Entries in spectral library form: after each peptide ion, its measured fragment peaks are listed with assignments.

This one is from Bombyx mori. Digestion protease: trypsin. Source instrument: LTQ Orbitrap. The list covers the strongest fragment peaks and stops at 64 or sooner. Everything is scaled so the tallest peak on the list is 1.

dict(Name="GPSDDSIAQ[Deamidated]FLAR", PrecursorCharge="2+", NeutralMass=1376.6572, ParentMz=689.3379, peakList=[
    (182.164, 0.061),
    (196.933, 0.053),
    (198.435, 0.044),
    (200.778, 0.827),
    (201.086, 0.038, "int(AQ[Deamidated])"),
    (227.874, 0.192),
    (246.156, 0.060, "y2"),
    (284.545, 0.053),
    (284.810, 0.079),
    (311.282, 0.050),
    (331.409, 0.093),
    (341.093, 0.097),
    (345.707, 0.089),
    (356.051, 0.092),
    (357.141, 0.103, "b4"),
    (359.241, 0.093, "y3"),
    (365.987, 0.064),
    (407.785, 0.151),
    (415.145, 0.047, "int(PSDD)"),
    (445.505, 0.098),
    (454.158, 0.057, "b5-H2O"),
    (457.166, 0.067),
    (464.265, 0.135),
    (470.545, 0.099),
    (472.168, 0.140, "b5"),
    (506.304, 0.389, "y4"),
    (507.315, 0.038),
    (516.101, 0.047),
    (523.178, 0.047),
    (541.189, 0.040, "b6-H2O"),
    (587.195, 0.083),
    (603.293, 0.064, "y11-H2O++"),
    (632.976, 0.083),
    (635.352, 0.387, "y5"),
    (636.291, 0.083),
    (654.273, 0.127, "b7-H2O"),
    (660.826, 0.057, "y12++"),
    (668.540, 0.093),
    (671.328, 0.091),
    (672.285, 0.152, "b7"),
    (674.086, 0.074),
    (677.568, 0.053),
    (696.060, 0.036),
    (706.389, 1.000, "y6"),
    (707.375, 0.181),
    (725.312, 0.061, "b8-H2O"),
    (743.320, 0.056, "b8"),
    (762.380, 0.044),
    (781.761, 0.075),
    (819.474, 0.280, "y7"),
    (854.356, 0.081, "b9-H2O"),
    (872.367, 0.069, "b9"),
    (906.506, 0.405, "y8"),
    (917.496, 0.041),
    (1019.434, 0.043, "b10"),
    (1021.534, 0.239, "y9"),
    (1079.917, 0.035),
    (1114.508, 0.041, "b11-H2O"),
    (1132.516, 0.069, "b11"),
    (1136.558, 0.117, "y10"),
    (1203.560, 0.058, "b12"),
    (1223.592, 0.129, "y11"),
    (1245.117, 0.164),
    (1321.214, 0.037)
])
Probability: 99%

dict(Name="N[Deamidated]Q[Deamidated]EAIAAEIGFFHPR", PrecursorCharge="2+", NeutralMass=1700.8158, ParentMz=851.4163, peakList=[
    (228.062, 1.000),
    (261.148, 0.129),
    (269.700, 0.092),
    (286.623, 0.177),
    (286.857, 0.381),
    (311.505, 0.294),
    (330.250, 0.156),
    (331.008, 0.296),
    (341.092, 0.456),
    (345.406, 0.272),
    (356.346, 0.367),
    (365.927, 0.278),
    (407.716, 0.446),
    (409.230, 0.095, "y3"),
    (445.154, 0.154, "b4"),
    (449.660, 0.367),
    (457.093, 0.286),
    (464.264, 0.693),
    (470.152, 0.485),
    (510.064, 0.176),
    (516.018, 0.214),
    (556.292, 0.135, "y4"),
    (587.110, 0.309),
    (633.505, 0.275),
    (668.537, 0.406),
    (673.979, 0.358),
    (676.993, 0.207),
    (702.651, 0.140),
    (703.369, 0.096, "y5"),
    (706.968, 0.151),
    (742.914, 0.104),
    (760.385, 0.547, "y6"),
    (781.655, 0.320),
    (784.847, 0.089),
    (801.419, 0.480),
    (830.356, 0.110),
    (833.920, 0.103),
    (873.474, 0.283, "y7"),
    (874.465, 0.135),
    (888.785, 0.089),
    (917.353, 0.162),
    (942.420, 0.128),
    (1002.511, 0.297, "y8"),
    (1044.582, 0.104),
    (1073.546, 0.377, "y9"),
    (1080.177, 0.186),
    (1081.194, 0.153),
    (1091.729, 0.160),
    (1144.584, 0.466, "y10"),
    (1146.552, 0.216),
    (1147.625, 0.185),
    (1246.007, 0.861),
    (1259.767, 0.122),
    (1321.006, 0.167),
    (1425.364, 0.289),
    (1430.655, 0.254, "b13"),
    (1456.389, 0.093),
    (1630.834, 0.239),
    (1658.125, 0.137),
    (1684.190, 0.094),
    (1686.104, 0.161),
    (1704.151, 0.103),
    (1705.496, 0.180),
    (1711.031, 0.105)
])
Probability: 98%